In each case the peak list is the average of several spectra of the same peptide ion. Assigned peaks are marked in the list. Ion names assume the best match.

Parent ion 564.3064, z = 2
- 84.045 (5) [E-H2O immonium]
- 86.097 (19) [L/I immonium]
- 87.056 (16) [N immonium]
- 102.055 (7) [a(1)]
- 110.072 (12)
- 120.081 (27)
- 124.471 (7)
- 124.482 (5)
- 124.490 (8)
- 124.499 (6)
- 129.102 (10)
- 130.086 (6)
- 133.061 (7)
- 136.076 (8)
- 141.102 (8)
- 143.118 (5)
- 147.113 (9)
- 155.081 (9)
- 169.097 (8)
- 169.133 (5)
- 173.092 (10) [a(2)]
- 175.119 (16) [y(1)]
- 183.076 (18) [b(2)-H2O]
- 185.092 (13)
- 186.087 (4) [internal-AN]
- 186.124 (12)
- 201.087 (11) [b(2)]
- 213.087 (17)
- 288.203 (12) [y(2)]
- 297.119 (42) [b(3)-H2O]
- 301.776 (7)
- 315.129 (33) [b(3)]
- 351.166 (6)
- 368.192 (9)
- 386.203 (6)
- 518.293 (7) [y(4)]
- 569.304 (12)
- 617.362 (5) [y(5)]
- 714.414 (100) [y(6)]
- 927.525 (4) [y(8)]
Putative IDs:
  EANVPVTELR (very high, 99%)
Mods: none; Chemical formula: C48H82N14O17; Monoisotopic mass: 1126.5982 Da; Intensity explained: 58%; From protein: Putative NAD(P)-binding protein YbjT (ybjT, P75822); Protein positions: 135-144; Protein's organism: Escherichia coli; Residues whose order the peaks leave open: E1-A2, T7-E8

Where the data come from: The sample derives from Escherichia coli. The data were collected using HCD fragmentation.